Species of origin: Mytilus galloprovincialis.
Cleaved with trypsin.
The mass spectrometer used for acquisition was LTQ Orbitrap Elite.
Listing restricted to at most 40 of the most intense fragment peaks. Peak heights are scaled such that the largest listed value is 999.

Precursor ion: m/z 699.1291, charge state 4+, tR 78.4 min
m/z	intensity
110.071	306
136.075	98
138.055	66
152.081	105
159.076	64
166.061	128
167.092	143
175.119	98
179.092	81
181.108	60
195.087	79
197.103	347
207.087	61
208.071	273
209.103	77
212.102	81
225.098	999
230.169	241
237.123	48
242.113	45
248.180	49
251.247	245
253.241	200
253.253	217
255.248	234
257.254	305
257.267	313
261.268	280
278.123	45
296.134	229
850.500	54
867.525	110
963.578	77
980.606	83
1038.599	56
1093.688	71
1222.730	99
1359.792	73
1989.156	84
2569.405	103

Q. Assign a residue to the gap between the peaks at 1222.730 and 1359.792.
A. The separation is 137.062, consistent with histidine (H) at residue mass 137.059.

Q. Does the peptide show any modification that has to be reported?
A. Yes, report a TMT 6/10/11-plex tag on K11 and a TMT 6/10/11-plex tag on K20.

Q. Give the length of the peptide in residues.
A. It contains 21 residues.

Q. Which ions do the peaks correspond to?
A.
mz,ion
175.119,y1
867.525,y5
980.606,y6
1093.688,y7
1222.730,y8
1359.792,y9
1989.156,y13
1038.599,y14(2+)
2569.405,y19
225.098,b2
296.134,b3
850.500,y5-NH3
963.578,y6-NH3
207.087,b2-H2O
278.123,b3-H2O
197.103,a2
159.076,int. AS
181.108,int. HA-CO
209.103,int. HA
110.071,imm H
136.075,imm Y
230.169,cleaved tag

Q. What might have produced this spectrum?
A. SHASATYSGSK[TMT6plex]QHEIISTFK[TMT6plex]R 0.90

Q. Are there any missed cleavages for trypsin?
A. Missed after K11 and K20; count 2.

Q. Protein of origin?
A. VWFD domain-containing protein (MGAL_10B092382A, A0A8B6HNF8), residues 1195 to 1215.

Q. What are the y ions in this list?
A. y1, y5, y6, y7, y8, y9, y13, y14 and y19.

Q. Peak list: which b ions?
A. b2 and b3.